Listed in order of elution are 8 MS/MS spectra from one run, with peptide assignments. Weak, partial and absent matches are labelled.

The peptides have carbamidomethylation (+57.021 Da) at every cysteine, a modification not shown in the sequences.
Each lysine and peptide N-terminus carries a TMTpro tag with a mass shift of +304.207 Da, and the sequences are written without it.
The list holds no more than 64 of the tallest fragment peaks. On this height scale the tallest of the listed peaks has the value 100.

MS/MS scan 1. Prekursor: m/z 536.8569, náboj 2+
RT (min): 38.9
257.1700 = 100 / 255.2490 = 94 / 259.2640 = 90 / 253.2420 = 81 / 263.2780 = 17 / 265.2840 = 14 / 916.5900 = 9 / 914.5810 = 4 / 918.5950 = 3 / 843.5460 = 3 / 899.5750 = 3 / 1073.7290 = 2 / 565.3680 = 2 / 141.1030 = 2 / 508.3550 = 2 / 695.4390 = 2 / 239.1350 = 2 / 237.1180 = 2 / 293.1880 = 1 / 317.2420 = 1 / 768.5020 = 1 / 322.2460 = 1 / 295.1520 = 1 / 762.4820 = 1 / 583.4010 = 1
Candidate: none found

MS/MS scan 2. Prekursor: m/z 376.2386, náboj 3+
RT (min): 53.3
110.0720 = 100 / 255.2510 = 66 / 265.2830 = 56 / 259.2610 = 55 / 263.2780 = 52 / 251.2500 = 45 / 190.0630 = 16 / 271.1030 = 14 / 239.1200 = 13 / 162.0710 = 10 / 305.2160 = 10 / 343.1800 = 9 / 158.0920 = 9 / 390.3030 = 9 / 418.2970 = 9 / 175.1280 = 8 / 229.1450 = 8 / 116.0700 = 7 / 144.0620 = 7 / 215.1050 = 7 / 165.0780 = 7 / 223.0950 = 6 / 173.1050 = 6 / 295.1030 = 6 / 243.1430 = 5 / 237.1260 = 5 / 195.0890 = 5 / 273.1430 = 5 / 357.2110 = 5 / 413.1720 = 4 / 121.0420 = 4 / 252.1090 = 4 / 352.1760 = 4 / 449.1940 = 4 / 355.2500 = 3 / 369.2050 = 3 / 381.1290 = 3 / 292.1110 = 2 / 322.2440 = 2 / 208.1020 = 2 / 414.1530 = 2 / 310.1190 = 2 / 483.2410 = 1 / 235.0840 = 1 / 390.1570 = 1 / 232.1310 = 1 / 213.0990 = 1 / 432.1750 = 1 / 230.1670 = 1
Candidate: none found

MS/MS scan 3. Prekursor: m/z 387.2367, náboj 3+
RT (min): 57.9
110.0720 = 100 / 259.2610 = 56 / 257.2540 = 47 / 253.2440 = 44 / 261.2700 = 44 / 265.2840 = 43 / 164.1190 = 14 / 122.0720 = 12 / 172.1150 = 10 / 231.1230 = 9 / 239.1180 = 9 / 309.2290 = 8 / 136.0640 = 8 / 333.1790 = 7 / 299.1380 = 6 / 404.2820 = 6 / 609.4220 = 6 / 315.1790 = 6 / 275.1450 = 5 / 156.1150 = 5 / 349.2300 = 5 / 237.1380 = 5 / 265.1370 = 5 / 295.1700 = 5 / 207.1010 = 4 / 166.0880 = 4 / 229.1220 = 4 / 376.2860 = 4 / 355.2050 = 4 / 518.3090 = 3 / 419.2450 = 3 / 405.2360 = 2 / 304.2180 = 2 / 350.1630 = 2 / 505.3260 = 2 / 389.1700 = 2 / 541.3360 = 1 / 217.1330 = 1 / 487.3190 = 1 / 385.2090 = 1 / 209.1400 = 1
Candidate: VTHVMIR
Certainty: unlikely
Matched peaks: immonium H (110.07) | b1 (404.28) | a1 (376.29) | y4 (518.31) | y3 (419.25) | b2 (505.33) | b2-H2O (487.32)

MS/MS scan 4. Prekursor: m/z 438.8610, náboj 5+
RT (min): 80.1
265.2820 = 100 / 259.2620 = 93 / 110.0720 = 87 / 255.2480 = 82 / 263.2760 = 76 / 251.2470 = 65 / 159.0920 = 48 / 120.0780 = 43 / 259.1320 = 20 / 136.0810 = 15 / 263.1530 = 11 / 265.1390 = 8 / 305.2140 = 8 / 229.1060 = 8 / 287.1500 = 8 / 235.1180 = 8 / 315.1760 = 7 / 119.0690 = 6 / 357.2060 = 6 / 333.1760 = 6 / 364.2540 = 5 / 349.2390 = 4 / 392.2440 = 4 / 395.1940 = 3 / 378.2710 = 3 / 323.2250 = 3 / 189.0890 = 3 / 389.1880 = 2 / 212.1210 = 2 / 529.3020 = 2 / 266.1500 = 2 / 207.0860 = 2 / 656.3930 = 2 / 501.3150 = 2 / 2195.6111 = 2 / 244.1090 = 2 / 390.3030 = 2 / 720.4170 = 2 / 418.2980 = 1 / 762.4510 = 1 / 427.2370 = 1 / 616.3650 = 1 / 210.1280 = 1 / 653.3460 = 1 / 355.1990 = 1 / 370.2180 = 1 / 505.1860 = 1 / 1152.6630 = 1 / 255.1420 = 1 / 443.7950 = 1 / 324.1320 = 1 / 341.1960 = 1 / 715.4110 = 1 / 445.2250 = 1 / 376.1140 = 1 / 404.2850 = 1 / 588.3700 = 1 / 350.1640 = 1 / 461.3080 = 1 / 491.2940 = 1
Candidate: unknown

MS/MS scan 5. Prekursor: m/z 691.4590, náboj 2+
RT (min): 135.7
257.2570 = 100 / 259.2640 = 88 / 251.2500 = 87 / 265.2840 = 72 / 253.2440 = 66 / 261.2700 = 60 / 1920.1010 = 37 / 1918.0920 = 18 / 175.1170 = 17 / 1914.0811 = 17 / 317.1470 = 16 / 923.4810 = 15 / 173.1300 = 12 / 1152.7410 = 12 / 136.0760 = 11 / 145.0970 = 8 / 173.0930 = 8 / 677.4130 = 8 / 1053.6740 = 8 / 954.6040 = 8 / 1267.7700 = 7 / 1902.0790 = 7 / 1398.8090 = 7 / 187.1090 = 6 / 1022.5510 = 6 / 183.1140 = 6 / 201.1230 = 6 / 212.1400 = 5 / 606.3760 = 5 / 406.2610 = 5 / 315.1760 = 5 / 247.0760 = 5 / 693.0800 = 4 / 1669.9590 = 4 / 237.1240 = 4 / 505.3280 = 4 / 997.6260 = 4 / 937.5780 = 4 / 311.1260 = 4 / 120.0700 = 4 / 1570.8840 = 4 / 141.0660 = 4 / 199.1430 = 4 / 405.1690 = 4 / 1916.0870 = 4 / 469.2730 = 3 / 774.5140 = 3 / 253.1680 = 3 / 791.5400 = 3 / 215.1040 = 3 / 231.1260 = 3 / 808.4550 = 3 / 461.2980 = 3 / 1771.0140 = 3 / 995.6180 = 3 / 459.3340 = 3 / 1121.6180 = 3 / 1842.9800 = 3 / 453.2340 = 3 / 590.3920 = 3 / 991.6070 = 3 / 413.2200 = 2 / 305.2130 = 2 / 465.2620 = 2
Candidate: no confident match
Seems to contain ions of: TVTAMDVVYALKR, charge 3, m/z 692.41; its peaks: y1 (175.12) | b2 (505.33) | b3 (606.38) | b4 (677.41) | y4 (791.54) | b5 (808.46) | b6 (923.48) | y5 (954.60) | b7 (1022.55) | y6 (1053.67) | b8 (1121.62) | y7 (1152.74) | y8 (1267.77) | y9 (1398.81) | y12 (1669.96)

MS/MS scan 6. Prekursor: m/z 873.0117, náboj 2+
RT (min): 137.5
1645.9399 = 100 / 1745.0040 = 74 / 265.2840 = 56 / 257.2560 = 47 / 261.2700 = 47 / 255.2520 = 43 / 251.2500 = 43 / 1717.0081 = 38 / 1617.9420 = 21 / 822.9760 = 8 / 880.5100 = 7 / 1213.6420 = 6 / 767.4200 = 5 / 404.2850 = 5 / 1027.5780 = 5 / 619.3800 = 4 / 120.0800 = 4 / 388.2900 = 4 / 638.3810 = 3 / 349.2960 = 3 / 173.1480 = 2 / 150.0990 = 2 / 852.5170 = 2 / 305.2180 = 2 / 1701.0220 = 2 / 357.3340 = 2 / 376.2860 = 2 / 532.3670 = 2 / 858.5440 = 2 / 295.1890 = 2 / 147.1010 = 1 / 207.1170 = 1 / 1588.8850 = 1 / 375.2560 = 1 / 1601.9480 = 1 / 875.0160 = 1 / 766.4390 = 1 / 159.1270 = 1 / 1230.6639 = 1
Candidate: unknown

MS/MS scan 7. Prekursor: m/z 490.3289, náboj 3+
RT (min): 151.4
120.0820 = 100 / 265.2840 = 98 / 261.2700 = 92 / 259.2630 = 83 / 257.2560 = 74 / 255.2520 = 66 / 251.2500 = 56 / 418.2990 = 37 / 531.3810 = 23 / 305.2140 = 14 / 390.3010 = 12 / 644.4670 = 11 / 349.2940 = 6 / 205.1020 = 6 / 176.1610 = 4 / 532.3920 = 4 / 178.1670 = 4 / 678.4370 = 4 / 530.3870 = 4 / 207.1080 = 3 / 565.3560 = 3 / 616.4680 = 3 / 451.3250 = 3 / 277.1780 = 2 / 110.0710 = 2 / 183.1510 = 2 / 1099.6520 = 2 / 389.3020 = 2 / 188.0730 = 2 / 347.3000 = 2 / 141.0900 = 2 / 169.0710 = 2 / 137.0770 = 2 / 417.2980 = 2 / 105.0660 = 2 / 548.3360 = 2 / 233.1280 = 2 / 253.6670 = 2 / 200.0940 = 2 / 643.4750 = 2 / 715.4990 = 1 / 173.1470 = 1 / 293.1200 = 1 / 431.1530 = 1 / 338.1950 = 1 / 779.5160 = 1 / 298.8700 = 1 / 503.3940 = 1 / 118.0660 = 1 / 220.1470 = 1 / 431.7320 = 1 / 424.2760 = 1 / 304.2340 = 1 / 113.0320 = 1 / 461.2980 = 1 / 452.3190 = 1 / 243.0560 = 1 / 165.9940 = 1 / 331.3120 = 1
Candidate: LILFLNK
Certainty: possible
Close rivals: IILFLNK - unlikely
Leucine and isoleucine cannot be told apart here.
Matched peaks (top candidate): immonium F (120.08) | b1 (418.30) | b2 (531.38) | whole tag (305.21) | a1 (390.30) | b3 (644.47) | y3 (678.44) | y2 (565.36) | a3 (616.47) | y1 (451.33) | y2-NH3 (548.34) | a2 (503.39) | y5-NH3++ (461.30)

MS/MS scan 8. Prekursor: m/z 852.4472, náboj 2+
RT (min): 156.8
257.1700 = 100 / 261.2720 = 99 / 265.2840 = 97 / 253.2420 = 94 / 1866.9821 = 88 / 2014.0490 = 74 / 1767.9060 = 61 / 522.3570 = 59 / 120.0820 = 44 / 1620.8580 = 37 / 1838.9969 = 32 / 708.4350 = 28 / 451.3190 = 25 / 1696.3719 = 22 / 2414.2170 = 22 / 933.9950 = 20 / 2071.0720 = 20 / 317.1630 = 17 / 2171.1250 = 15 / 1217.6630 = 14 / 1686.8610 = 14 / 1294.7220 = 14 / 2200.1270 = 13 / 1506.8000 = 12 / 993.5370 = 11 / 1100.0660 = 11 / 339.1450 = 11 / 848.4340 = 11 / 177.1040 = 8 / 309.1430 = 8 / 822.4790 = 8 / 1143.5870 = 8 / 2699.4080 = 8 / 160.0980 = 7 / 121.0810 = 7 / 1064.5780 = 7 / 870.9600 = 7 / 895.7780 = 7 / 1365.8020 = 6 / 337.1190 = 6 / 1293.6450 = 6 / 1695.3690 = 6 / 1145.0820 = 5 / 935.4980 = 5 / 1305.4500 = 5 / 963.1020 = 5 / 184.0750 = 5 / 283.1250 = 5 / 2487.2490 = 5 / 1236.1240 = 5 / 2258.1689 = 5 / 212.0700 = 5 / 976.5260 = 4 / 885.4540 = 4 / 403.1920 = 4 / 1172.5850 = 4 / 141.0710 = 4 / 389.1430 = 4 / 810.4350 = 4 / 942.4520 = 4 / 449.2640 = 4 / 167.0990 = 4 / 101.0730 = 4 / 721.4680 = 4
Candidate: none found
Seems to contain ions of: SGPFGQIFRPDNFVFGQSGAGNNWAK, charge 4, m/z 852.44; its peaks: y1 (451.32) | y2 (522.36) | y3 (708.44) | y4 (822.48) | y6 (993.54) | y7 (1064.58) | b9 (1294.72) | b11 (1506.80) | b13 (1767.91) | b14 (1866.98) | b15 (2014.05) | b16 (2071.07) | b20 (2414.22)

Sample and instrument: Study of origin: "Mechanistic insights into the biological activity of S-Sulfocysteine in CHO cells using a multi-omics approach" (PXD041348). The sample is from Cricetulus griseus. Sample conditions: run type: fraction series; strain: CHO-K1 GS; material: cells; extract: tryptic peptides, high pH reversed-phase fraction; fraction: fraction 4. Proteins were digested with trypsin. The spectra were recorded on timsTOF Pro.